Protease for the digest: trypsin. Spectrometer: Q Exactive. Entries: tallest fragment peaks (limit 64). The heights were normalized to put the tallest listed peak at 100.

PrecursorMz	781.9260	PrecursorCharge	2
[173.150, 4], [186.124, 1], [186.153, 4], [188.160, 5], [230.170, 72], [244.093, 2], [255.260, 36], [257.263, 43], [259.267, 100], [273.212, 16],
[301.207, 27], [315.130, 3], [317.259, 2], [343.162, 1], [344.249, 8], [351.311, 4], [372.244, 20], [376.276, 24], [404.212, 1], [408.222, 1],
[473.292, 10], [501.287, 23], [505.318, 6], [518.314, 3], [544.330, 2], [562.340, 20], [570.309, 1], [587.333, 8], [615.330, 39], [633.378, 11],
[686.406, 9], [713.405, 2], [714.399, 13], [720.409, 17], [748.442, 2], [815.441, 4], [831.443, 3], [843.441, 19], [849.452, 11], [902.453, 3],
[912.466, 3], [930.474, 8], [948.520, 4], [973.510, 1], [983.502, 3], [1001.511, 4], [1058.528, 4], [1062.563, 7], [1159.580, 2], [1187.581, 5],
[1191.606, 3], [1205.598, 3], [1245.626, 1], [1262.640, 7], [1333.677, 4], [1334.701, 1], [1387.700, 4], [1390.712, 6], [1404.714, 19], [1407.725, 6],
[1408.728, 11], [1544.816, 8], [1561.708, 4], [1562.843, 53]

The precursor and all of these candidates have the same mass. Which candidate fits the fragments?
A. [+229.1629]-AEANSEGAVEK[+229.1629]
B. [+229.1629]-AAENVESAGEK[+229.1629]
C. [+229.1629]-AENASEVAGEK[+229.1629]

(B)

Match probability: 0.99
Peak labels:
- 376.276: y1
- 505.318: y2
- 562.340: y3
- 633.378: y4
- 720.409: y5
- 849.452: y6
- 948.520: y7
- 1062.563: y8
- 1191.606: y9
- 1262.640: y10
- 301.207: b1
- 372.244: b2
- 501.287: b3
- 615.330: b4
- 714.399: b5
- 843.441: b6
- 930.474: b7
- 1001.511: b8
- 1058.528: b9
- 1187.581: b10
- 544.330: y3-H2O
- 831.443: y6-H2O
- 1245.626: y10-NH3
- 912.466: b7-H2O
- 983.502: b8-H2O
- 273.212: a1
- 344.249: a2
- 473.292: a3
- 587.333: a4
- 686.406: a5
- 815.441: a6
- 973.510: a8
- 1159.580: a10
- 1562.843: p
- 244.093: int. EN
- 315.130: int. AEN
- 343.162: int. ENV
- 230.170: whole tag